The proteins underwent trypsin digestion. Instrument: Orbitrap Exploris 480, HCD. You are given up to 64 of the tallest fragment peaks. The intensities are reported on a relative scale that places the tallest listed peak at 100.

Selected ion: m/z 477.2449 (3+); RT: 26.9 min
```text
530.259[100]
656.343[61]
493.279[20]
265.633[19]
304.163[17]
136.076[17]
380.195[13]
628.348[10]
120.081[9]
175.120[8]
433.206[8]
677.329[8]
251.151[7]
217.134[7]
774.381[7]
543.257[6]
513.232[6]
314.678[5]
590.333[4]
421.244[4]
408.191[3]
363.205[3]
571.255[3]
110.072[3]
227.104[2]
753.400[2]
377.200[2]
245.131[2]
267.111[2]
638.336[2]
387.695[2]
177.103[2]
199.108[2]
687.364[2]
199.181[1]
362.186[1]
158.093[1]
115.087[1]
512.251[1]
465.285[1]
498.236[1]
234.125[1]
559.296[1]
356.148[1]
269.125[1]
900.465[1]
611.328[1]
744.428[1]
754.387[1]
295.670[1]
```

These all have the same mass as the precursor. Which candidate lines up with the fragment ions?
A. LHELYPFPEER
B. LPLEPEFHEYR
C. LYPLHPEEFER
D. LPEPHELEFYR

It's A: LHELYPFPEER.

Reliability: 99%
Matched peaks: 110.072 immonium H, 120.081 immonium F, 136.076 immonium Y, 158.093 y1-NH3, 175.120 y1, 199.108 internal PE-CO, 217.134 internal PF-CO, 227.104 internal PE, 245.131 internal PF, 251.151 b2, 265.633 y4^2+, 267.111 internal HE, 304.163 y2, 356.148 internal PEE, 362.186 b3-H2O, 377.200 b6^2+, 380.195 b3, 387.695 y6^2+, 408.191 internal YPF, 433.206 y3, 465.285 a4, 493.279 b4, 512.251 y4-H2O, 513.232 y4-NH3, 530.259 y4, 543.257 internal HELY, 628.348 a5, 638.336 b5-H2O, 656.343 b5, 677.329 y5, 753.400 b6, 774.381 y6, 900.465 b7